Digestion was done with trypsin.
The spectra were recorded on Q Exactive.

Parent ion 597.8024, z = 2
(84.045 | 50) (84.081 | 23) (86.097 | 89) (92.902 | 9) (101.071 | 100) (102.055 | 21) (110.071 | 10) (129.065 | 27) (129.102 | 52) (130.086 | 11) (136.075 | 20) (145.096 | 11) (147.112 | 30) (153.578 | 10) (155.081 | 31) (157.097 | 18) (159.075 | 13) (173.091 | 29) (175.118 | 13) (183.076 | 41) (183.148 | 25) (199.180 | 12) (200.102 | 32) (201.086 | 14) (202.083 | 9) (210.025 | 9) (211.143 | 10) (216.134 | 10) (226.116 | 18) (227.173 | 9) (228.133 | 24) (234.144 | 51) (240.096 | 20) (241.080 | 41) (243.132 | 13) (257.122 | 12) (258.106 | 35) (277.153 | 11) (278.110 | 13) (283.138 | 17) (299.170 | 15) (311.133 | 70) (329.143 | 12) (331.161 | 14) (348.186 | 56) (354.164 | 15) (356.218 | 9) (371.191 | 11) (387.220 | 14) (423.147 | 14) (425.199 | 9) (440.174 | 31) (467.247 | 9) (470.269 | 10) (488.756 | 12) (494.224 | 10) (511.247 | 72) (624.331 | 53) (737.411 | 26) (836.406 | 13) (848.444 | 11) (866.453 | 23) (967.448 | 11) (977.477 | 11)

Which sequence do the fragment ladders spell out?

Converting the precursor at m/z 597.8024 (2+) to neutral mass gives 1193.590 Da.

y series (read from the C-terminus; start 19.018, water plus a proton):
y1 147.112: +128.094 = K
y2 234.144: +87.032 = S
y3 348.186: +114.042 = N
y4 511.247: +163.061 = Y
y5 624.331: +113.084 = L/I
y6 737.411: +113.080 = L/I
y7 866.453: +129.042 = E
Going from the last y ion to the whole peptide (MH+): 328.14 = a gap, not read here

b series | from N-terminus | start H+ (1.007):
b2 201.086: +200.079 = a gap that fits A + E, or C + P (order open)
b3 329.143: +128.057 = Q

So far the sequence reads [200.079 Da]QELLYNSK, with masses in place of the unread parts. Leu and Ile weigh the same, so both are written L.

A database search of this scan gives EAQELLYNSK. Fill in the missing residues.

The gap of 200.079 is EA, calculated 200.080.
The whole peptide comes to 1193.593 Da, against 1193.590 measured.

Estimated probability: 0.99
Peaks accounted for: y1 at 147.112; y2 at 234.144; y3 at 348.186; y4 at 511.247; y5 at 624.331; y6 at 737.411; y7 at 866.453; b2 at 201.086; b3 at 329.143; y1-H2O at 129.102; y1-NH3 at 130.086; y2-H2O at 216.134; y3-NH3 at 331.161; y4-NH3 at 494.224; y7-H2O at 848.444; y8-H2O++ at 488.756; b2-H2O at 183.076; b3-H2O at 311.133; b4-H2O at 440.174; a1 at 102.055; a2 at 173.091; internal LL-CO at 199.180; internal AQ at 200.102; internal NS at 202.083; internal LL at 227.173; internal QE-H2O at 240.096; internal EL at 243.132; internal QE at 258.106; internal LY at 277.153; internal YN at 278.110; internal ELL at 356.218; internal QEL at 371.191; imm(E-H2O) at 84.045; imm(K-NH3) at 84.081; imm(L/I) at 86.097; imm(Q) at 101.071; imm(Y) at 136.075